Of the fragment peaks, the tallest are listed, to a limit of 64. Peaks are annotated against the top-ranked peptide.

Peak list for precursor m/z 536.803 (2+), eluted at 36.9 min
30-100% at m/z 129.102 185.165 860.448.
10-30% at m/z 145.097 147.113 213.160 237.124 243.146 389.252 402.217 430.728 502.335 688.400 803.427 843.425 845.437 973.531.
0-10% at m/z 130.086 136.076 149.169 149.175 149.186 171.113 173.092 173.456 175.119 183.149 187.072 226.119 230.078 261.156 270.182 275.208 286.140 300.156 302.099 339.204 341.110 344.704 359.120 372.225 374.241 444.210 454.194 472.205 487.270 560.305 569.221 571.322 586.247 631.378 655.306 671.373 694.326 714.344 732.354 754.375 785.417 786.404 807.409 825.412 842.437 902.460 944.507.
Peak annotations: y1-H2O at 129.102; y1-NH3 at 130.086; y1 at 147.113; internal-LG at 171.113; a2 at 185.165; internal-GE at 187.072; b2 at 213.160; internal-GN[Deamidated]G at 230.078; internal-NK at 243.146; b3 at 270.182; y2 at 275.208; internal-LGN[Deamidated] at 286.140; internal-GEL at 300.156; internal-N[Deamidated]GE at 302.099; y6++ at 344.704; internal-GN[Deamidated]GE at 359.120; y3-NH3 at 372.225; y3 at 389.252; y7++ at 402.217; y8++ at 430.728; y9++ at 487.270; y4 at 502.335; y5 at 631.378; y6-NH3 at 671.373; y6 at 688.400; y7-H2O at 785.417; y7-NH3 at 786.404; y7 at 803.427; y8-H2O at 842.437; y8-NH3 at 843.425; y8 at 860.448; y9 at 973.531
Leading candidate: VLGN[Deamidated]GELNKK
Confidence: near certain
Other candidates: n/a
Formula: C46H81N13O16
Theoretical neutral mass: 1071.5924 Da
Backbone bonds with an ion: 9 of 9
Species: Fusobacterium nucleatum
Precursor neutral mass: 1071.591 Da
Residues the ladder does not order: none

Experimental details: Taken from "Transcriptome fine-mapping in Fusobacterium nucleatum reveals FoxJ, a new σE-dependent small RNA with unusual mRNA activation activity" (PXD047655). Sampled organism(s): Fusobacterium nucleatum subsp. nucleatum ATCC 23726. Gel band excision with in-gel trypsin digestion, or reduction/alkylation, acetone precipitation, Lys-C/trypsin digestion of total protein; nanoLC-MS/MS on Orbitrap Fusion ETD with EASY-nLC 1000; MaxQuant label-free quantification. Sample details: strain: ATCC 23726; material: cells; genome: NZ_CP028109.1. Proteins were proteolysed with trypsin. Fragmentation was carried out by HCD, with Orbitrap Fusion as the instrument.